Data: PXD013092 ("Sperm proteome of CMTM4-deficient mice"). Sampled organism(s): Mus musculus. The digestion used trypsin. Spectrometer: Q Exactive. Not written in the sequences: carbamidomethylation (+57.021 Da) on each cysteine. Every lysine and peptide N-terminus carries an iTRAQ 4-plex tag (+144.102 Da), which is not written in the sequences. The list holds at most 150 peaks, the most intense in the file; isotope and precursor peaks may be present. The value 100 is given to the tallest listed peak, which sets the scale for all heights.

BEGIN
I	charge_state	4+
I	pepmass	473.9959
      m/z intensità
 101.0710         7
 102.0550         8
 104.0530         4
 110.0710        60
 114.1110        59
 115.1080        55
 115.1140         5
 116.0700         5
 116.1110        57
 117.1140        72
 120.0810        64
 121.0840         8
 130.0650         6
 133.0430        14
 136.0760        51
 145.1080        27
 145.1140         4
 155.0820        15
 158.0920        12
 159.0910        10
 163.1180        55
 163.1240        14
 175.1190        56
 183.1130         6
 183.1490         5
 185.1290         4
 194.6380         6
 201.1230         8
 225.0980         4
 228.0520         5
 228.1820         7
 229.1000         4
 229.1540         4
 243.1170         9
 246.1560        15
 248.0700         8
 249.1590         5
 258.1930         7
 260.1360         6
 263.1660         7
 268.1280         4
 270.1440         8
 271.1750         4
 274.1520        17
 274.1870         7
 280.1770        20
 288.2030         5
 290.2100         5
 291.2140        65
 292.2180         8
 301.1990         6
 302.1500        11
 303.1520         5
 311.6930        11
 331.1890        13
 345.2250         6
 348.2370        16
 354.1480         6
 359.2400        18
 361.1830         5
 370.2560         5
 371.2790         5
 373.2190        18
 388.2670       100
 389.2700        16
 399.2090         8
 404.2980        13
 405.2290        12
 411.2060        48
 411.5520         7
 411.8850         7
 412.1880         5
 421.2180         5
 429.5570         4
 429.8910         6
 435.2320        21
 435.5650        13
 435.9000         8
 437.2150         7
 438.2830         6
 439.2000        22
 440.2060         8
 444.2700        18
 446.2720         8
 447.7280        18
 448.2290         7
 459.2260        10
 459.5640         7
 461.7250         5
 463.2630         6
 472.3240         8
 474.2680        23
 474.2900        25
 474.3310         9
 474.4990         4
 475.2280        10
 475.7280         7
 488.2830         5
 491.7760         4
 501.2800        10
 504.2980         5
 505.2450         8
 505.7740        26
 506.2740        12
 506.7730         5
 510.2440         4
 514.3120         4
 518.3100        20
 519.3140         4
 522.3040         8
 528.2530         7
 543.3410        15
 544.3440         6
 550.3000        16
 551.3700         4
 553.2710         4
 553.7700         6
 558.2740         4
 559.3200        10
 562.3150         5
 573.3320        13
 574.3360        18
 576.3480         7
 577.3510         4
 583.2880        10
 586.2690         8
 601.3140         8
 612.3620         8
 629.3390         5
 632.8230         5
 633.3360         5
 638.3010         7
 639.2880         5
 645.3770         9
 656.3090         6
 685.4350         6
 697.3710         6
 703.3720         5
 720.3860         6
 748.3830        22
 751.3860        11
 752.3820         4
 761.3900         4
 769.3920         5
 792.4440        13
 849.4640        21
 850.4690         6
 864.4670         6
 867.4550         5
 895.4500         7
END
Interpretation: EVAGQVGVPLQDLMVR, carrying a calcium ion in place of two protons (+37.947 Da) at an undetermined site
Match confidence: 40%
Competing matches: none of these (60%)
Peak identities: 101.0710 = immonium Q, 102.0550 = immonium E, 104.0530 = immonium M, 114.1110 = reporter ion, 115.1080 = reporter ion, 115.1140 = reporter ion, 116.1110 = reporter ion, 117.1140 = reporter ion, 145.1080 = tag ion, 158.0920 = y1-17, 175.1190 = y1, 246.1560 = a1, 274.1520 = b1, 274.1870 = y2, 345.2250 = a2, 373.2190 = b2, 405.2290 = y3, 501.2800 = b4, 505.2450 = y8^2+, 518.3100 = y4, 519.3140 = y4 isotope, 583.2880 = y10^2+, 629.3390 = b5, 632.8230 = y11^2+